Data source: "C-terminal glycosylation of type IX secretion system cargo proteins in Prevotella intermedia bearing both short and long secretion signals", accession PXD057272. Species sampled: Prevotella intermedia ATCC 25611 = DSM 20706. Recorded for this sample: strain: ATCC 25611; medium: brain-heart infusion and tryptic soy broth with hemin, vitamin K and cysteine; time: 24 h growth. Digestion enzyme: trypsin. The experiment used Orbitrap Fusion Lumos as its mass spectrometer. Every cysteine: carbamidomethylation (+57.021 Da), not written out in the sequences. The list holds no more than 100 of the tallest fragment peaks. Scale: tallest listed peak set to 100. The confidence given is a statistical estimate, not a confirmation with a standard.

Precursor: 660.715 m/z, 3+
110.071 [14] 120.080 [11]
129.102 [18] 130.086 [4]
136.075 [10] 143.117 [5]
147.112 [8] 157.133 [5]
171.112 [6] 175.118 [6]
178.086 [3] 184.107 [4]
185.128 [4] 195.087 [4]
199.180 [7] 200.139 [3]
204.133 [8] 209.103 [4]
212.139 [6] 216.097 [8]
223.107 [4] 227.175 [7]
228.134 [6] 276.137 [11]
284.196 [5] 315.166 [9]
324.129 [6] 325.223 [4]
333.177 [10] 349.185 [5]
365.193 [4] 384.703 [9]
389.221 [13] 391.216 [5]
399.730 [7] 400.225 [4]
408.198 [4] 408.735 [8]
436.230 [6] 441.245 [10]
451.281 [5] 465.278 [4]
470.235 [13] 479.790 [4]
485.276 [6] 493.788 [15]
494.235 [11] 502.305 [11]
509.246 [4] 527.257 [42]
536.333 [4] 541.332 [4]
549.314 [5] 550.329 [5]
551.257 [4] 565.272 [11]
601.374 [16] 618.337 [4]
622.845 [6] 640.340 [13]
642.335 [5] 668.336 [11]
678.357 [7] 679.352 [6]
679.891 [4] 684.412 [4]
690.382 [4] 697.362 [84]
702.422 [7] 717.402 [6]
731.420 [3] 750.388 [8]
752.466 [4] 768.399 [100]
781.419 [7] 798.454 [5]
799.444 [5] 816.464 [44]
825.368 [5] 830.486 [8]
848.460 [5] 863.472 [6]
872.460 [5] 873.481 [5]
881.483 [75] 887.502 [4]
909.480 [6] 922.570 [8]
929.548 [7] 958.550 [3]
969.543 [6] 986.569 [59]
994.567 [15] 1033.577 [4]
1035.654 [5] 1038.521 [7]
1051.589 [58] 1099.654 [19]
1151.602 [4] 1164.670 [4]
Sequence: M(+15.99)KLLVTNIGILAGIGHEGK [99%]
Mods: oxidation on M1
Chemical formula: C88H154N24O25S
Share of listed intensity explained: 81%
Bonds covered: 17 of 18
Source protein: Imidazolonepropionase (hutI, A0A2D3L8A2)
Residues whose order the peaks leave open: M1-K2
Fragment ions:
- H immonium, 110.071
- y1-H2O, 129.102
- y1-NH3, 130.086
- int(IG-CO), 143.117
- y1, 147.112
- int(LA-CO), 157.133
- int(IG), 171.112
- int(LA), 185.128
- int(GH), 195.087
- int(LL-CO), 199.180
- int(NI-CO), 200.139
- y2, 204.133
- b2-CH4SO, 212.139
- int(TN), 216.097
- int(LL), 227.175
- int(NI), 228.134
- b2, 276.137
- int(IGI), 284.196
- y3-H2O, 315.166
- int(GHE), 324.129
- b3-CH4SO, 325.223
- y3, 333.177
- y7++, 349.185
- int(GIGH), 365.193
- y8++, 384.703
- b3, 389.221
- b7-H2O++, 399.730
- b7-NH3++, 400.225
- b7++, 408.735
- y9++, 441.245
- b8++, 465.278
- y4, 470.235
- b4-NH3, 485.276
- b9++, 493.788
- b4, 502.305
- y5-H2O, 509.246
- y5, 527.257
- b10++, 550.329
- b5, 601.374
- y6, 640.340
- y7-H2O, 679.352
- b6-H2O, 684.412
- y14++, 690.382
- y7, 697.362
- b6, 702.422
- y8-H2O, 750.388
- b7-CH4SO, 752.466
- y8, 768.399
- b7-H2O, 798.454
- b7-NH3, 799.444
- b7, 816.464
- y9-H2O, 863.472
- y9, 881.483
- b9-CH4SO, 922.570
- b8, 929.548
- b9-NH3, 969.543
- b9, 986.569
- y10, 994.567
- y11-H2O, 1033.577
- b10-CH4SO, 1035.654
- y11, 1051.589
- b10, 1099.654
- y12, 1164.670
Probably mixed in: VGHNPVLLLEQLSYDRK, charge 3, m/z 661.03; its peaks: b4 408.198, y5 668.336, b7 717.402, y6 781.419, b8 830.486, y7 909.480, y8 1038.521, y9 1151.602